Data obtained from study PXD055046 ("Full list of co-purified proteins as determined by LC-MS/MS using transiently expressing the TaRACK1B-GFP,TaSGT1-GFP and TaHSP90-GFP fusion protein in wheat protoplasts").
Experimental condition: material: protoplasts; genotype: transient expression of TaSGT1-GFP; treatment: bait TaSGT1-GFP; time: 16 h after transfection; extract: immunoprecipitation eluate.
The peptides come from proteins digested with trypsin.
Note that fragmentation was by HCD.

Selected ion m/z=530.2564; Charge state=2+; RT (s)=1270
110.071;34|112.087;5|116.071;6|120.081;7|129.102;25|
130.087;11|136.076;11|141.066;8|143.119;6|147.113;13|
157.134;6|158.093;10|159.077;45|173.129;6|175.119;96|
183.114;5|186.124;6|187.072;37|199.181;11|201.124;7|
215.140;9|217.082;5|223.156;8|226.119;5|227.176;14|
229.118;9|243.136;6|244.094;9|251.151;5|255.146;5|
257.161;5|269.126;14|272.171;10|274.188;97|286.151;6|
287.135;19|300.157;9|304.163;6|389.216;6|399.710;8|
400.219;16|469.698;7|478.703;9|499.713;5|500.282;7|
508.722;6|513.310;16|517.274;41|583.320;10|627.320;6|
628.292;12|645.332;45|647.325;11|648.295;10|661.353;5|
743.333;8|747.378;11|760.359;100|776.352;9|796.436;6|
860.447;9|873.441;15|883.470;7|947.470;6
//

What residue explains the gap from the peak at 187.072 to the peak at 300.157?
The separation is 113.085, consistent with leucine or isoleucine (L/I) at residue mass 113.084.

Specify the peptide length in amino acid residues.
10 amino acid residues.

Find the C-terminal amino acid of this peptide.
Arginine (R).

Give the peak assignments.
175.119 y1 +R, 274.188 y2 +V, 389.216 y3 +D, 517.274 y5 +GA, 645.332 y6 +Q, 760.359 y7 +D, 873.441 y8 +I, 187.072 b2 +DA, 300.157 b3 +I, 158.093 y1-NH3, 257.161 y2-NH3, 627.320 y6-H2O, 743.333 y7-NH3, 159.077 a2, 201.124 int ID-CO, 229.118 int ID, 244.094 int DQ, 112.087 imm. R-NH3

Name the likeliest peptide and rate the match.
DAIDQGADVR
Est. probability: 99%

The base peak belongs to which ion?
m/z 760.359 is labelled y7, which refers to the last 7 residues (DQGADVR), charge 1+.

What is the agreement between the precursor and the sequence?
The deviation from the calculated m/z of 530.2569 is -0.9 ppm.

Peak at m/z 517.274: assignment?
That peak, m/z 517.274, is y5: the last 5 residues (GADVR), charge 1+.

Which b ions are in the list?
b2 and b3.